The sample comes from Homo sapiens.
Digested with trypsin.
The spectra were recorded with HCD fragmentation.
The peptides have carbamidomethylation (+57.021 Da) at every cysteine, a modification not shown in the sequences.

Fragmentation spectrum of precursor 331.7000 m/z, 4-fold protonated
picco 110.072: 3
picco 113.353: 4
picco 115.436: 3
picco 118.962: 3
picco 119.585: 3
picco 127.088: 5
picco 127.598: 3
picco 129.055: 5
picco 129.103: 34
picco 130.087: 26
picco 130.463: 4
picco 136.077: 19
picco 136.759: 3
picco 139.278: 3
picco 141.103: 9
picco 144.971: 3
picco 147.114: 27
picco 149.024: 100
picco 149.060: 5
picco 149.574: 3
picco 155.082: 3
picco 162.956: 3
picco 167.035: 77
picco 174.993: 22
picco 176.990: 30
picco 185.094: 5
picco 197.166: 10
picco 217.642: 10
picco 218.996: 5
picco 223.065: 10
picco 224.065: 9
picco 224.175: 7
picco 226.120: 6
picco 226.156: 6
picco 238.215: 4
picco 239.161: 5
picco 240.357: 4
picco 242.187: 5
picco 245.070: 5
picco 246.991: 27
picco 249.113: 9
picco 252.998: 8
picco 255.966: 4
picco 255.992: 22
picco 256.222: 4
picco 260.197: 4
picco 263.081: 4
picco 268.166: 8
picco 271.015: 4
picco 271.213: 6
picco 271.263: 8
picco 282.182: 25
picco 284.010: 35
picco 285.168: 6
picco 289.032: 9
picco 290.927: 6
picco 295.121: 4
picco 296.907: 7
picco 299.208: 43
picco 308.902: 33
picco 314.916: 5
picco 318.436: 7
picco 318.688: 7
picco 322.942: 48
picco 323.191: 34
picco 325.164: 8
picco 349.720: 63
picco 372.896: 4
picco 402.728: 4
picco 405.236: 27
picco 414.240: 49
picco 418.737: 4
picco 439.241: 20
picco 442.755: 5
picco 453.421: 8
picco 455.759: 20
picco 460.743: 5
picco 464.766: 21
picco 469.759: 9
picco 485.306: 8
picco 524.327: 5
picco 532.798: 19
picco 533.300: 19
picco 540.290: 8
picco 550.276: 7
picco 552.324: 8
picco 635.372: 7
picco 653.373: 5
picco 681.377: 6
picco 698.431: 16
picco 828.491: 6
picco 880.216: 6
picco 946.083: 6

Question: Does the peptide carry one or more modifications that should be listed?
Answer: No, nothing to report.

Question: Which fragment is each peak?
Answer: 129.103: y(1)-H2O; 130.087: y(1)-NH3; 141.103: b(3)-H2O^2; 147.114: y(1); 224.175: b(2)-H2O; 242.187: b(2); 260.197: y(2); 268.166: LGP internal; 271.213: a(3); 282.182: b(3)-NH3; 299.208: b(3); 349.720: y(6)^2; 405.236: y(7)-H2O^2; 414.240: y(7)^2; 439.241: GRPQ internal; 455.759: y(8)-H2O^2; 464.766: y(8)^2; 485.306: y(4); 532.798: b(10)^2; 533.300: b(10)^2 iso1; 698.431: y(6)

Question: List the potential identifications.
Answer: KLGPTEGRPQLK (confidence 0.99)

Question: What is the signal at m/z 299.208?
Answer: The peak at m/z 299.208 is assigned to b(3), which represents the first 3 residues (KLG), charge 1+.